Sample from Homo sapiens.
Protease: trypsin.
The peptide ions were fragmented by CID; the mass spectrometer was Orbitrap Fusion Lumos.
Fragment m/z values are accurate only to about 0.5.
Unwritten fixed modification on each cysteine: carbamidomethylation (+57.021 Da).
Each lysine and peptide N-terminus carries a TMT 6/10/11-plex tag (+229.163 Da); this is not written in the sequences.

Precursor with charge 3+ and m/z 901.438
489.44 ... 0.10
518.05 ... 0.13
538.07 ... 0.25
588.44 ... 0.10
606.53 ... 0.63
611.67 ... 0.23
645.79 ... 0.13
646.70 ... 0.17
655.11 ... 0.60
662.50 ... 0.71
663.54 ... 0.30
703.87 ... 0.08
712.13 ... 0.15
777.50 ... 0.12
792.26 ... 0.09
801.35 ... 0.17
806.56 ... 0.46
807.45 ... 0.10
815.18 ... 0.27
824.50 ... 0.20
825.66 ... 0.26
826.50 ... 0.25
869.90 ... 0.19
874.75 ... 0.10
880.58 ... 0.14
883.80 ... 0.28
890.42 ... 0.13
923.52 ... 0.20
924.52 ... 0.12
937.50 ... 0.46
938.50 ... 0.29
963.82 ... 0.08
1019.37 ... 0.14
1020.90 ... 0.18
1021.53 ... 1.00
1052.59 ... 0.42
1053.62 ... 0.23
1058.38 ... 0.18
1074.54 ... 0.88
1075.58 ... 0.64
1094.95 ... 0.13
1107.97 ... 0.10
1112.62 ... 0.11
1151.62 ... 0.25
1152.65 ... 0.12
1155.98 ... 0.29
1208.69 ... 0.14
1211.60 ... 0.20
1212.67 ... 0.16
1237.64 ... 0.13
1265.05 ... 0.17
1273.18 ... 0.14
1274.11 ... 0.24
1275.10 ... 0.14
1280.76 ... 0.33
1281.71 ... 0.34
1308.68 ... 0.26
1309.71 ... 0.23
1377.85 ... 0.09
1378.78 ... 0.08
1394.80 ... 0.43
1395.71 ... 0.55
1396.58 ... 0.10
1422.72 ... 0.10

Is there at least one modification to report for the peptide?
None to report.

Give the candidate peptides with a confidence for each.
YSWGTVEVENPHHCDFLNLR
Conf.: 0.99
Runners-up: none in contention

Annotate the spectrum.
606.53: y9++
655.11: y10++
662.50: y5
663.54: y5 isotope
712.13: y11++
777.50: y6
815.18: b12++
824.50: b5
883.80: b13++
890.42: y14++
923.52: b6
924.52: b6 isotope
937.50: y7
938.50: y7 isotope
963.82: b14++
1019.37: y17++
1052.59: b7
1053.62: b7 isotope
1074.54: y8
1075.58: y8 isotope
1151.62: b8
1152.65: b8 isotope
1211.60: y9
1212.67: y9 isotope
1280.76: b9
1281.71: b9 isotope
1308.68: y10
1309.71: y10 isotope
1394.80: b10
1422.72: y11

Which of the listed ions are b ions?
b5, b6, b7, b8, b9, b10, b12, b13 and b14.

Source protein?
Septin-1 (SEPTIN1, Q8WYJ6), residues 252 to 271.

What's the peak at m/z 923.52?
The peak at m/z 923.52 belongs to b6, i.e. the first 6 residues (YSWGTV), charge 1+.